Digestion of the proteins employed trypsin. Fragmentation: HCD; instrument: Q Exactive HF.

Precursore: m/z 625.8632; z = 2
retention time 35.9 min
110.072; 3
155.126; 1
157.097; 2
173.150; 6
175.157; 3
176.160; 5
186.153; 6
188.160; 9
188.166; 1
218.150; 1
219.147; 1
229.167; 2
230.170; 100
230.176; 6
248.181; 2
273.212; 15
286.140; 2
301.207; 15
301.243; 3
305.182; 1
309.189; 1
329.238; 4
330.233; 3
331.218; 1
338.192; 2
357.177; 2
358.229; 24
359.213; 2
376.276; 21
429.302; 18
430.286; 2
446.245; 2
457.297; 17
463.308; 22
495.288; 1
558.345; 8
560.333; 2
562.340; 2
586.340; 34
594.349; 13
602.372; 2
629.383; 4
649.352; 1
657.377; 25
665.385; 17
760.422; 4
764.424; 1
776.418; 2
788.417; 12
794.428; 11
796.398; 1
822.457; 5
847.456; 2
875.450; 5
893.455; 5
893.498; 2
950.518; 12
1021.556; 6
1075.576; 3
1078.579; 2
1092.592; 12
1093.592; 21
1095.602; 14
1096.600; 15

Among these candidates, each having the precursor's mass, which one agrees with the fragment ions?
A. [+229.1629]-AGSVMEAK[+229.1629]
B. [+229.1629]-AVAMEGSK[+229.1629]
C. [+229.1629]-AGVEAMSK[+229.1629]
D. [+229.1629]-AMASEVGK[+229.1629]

It's C: [+229.1629]-AGVEAMSK[+229.1629]. Matched ions (b and y): 6 for A, 6 for B, 14 for C and 4 for D.

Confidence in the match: near certain
What each peak is: 230.170 whole tag | 586.340 b4 | 657.377 b5 | 358.229 b2 | 463.308 y2 | 376.276 y1 | 429.302 a3 | 457.297 b3 | 665.385 y4 | 273.212 a1 | 301.207 b1 | 594.349 y3 | 950.518 y7 | 788.417 b6 | 794.428 y5 | 558.345 a4 | 875.450 b7 | 760.422 a6 | 629.383 a5 | 330.233 a2 | 847.456 a7 | 776.418 y5-H2O | 357.177 internal-GVEA | 893.498 y6 | 286.140 internal-GVE | 157.097 internal-GV